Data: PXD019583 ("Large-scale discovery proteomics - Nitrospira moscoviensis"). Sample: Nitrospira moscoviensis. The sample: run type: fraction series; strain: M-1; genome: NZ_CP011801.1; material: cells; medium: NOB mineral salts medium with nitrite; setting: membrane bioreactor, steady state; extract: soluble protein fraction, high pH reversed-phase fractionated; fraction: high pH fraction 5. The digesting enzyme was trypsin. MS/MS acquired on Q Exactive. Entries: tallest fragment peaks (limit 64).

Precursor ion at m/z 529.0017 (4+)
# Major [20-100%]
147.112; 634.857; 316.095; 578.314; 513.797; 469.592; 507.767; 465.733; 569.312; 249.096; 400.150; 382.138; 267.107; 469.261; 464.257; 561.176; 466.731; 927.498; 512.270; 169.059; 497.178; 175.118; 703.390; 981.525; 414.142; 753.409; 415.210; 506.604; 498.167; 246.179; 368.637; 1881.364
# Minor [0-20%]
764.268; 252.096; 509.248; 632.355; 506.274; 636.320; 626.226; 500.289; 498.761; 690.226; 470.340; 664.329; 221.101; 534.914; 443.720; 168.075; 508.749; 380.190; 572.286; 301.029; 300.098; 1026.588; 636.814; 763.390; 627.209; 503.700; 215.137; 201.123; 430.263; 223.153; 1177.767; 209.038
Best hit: QGM(+15.99)MDEHIEVGHRFPSVK
Estimated confidence: 50%
Competing matches: QGMM(+15.99)DEHIEVGHRFPSVK 45%
Organism: Nitrospira moscoviensis | Observed mass: 2111.978 Da
Ion assignments for the leading candidate:
147.112,y1
246.179,y2
430.263,y4
927.498,y8
464.257,y8++
1026.588,y9
513.797,y9++
578.314,y10++
634.857,y11++
703.390,y12++
469.261,y12+++
512.270,y13+++
569.312,y10-H2O++
168.075,b2-H2O
169.059,b2-NH3
316.095,b3-NH3
561.176,b5-H2O
690.226,b6-H2O
414.142,b7-H2O++
249.096,int EH-H2O
267.107,int EH
380.190,int EHI
469.592,y12+++ isotope